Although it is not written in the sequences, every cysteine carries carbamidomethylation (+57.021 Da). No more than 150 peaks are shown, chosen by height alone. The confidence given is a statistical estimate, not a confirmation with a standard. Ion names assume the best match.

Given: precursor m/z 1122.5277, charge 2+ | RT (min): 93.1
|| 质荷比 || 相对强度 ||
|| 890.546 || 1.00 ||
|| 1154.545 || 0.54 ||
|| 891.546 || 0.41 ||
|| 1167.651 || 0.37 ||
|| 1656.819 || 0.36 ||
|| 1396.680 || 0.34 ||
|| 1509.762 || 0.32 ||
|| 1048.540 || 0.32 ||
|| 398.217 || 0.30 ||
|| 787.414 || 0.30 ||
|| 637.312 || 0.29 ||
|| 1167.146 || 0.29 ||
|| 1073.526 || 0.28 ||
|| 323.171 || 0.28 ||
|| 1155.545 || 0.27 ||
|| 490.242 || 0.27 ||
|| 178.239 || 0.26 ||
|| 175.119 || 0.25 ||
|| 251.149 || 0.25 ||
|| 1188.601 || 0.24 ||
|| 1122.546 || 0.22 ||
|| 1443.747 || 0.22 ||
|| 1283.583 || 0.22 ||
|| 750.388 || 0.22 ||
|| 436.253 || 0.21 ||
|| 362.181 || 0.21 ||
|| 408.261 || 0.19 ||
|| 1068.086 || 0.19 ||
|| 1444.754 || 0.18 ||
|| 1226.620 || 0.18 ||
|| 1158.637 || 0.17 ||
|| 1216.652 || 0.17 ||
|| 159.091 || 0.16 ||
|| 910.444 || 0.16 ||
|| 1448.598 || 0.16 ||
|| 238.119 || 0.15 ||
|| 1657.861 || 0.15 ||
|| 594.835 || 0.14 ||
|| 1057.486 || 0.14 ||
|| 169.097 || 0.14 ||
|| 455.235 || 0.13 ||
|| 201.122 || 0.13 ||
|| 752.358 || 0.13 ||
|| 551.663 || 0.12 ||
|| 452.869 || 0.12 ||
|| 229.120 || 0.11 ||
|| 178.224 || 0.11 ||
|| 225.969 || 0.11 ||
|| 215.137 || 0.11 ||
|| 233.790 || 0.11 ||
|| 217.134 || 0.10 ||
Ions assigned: 159.091 W immonium | 175.119 y1+ | 362.181 b3-H3PO4+ | 490.242 b4-H3PO4+ | 637.312 b5-H3PO4+ | 750.388 b6-H3PO4+ | 1057.486 y8+ | 1073.526 prec-H3PO4++ | 1154.545 y9+ | 1155.545 y9+ isotope | 1283.583 y10+ | 1396.680 y11+ | 1509.762 y12+ | 1656.819 y13+
Assignment: [Acetyl]-S[Phospho]LHQFLLEPITCHAWNR
How sure: confident
PTMs: acetylation on the N-terminus and phosphorylation on S1; Molecular formula: C98H147N28O29PS; Calculated monoisotopic mass: 2243.0347 Da; Neutral mass: 2243.041 Da

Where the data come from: Species sampled: Mus musculus. Experimental condition: strain: C57; material: sensorimotor cortex homogenate; treatment: alpha-synuclein preformed fibrils; time: 3 months post-injection; extract: phosphopeptide enrichment (PolyMAC). Enzyme used for proteolysis: trypsin. Acquisition: HCD on Orbitrap Fusion Lumos.